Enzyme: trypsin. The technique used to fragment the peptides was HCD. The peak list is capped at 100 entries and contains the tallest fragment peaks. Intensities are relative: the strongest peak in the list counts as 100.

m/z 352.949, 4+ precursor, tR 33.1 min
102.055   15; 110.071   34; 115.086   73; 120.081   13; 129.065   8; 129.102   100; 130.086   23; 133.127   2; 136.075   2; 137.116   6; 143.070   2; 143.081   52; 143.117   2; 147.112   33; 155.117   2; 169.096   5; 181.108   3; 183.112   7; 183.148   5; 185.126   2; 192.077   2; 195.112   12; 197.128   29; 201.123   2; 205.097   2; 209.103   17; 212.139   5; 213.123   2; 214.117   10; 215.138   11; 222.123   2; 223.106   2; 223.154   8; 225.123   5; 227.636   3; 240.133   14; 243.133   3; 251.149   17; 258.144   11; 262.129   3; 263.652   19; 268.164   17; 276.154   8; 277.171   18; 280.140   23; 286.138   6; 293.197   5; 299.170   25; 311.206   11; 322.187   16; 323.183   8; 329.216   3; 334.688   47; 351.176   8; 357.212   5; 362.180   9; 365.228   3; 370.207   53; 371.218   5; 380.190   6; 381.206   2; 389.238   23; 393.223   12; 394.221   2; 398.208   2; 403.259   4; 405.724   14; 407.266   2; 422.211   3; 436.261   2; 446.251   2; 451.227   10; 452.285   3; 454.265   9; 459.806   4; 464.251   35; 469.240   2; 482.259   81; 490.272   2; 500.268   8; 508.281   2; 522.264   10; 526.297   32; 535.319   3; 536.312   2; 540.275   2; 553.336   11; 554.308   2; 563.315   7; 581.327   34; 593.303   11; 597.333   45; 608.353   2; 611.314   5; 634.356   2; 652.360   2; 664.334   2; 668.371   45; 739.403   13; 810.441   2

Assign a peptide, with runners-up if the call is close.
  EIKEVAAAAHLEK	99%

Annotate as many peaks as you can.
102.055 = a1 | 110.071 = immonium H | 115.086 = int AA-CO | 129.102 = y1-H2O | 130.086 = y1-NH3 | 143.081 = int AA | 147.112 = y1 | 181.108 = int AH-CO | 209.103 = int AH | 214.117 = int AAA | 215.138 = a2 | 223.154 = int HL-CO | 225.123 = b2-H2O | 243.133 = b2 | 251.149 = int HL | 258.144 = y2-H2O | 263.652 = y4(2+) | 276.154 = y2 | 280.140 = int AAH | 299.170 = y5(2+) | 322.187 = int AHL | 334.688 = y6(2+) | 351.176 = int AAAH | 357.212 = int KEV | 362.180 = int HLE-H2O | 370.207 = y7(2+) | 380.190 = int HLE | 389.238 = y3 | 393.223 = int AAHL | 405.724 = y8(2+) | 446.251 = y9-H2O(2+) | 451.227 = int AHLE | 482.259 = b4-H2O | 500.268 = b4 | 508.281 = y4-H2O | 526.297 = y4 | 581.327 = b5-H2O | 597.333 = y5 | 652.360 = b6-H2O | 668.371 = y6 | 739.403 = y7 | 810.441 = y8

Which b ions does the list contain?
b2 and b4.

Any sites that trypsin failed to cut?
The chain stayed uncut after K3, which makes 1.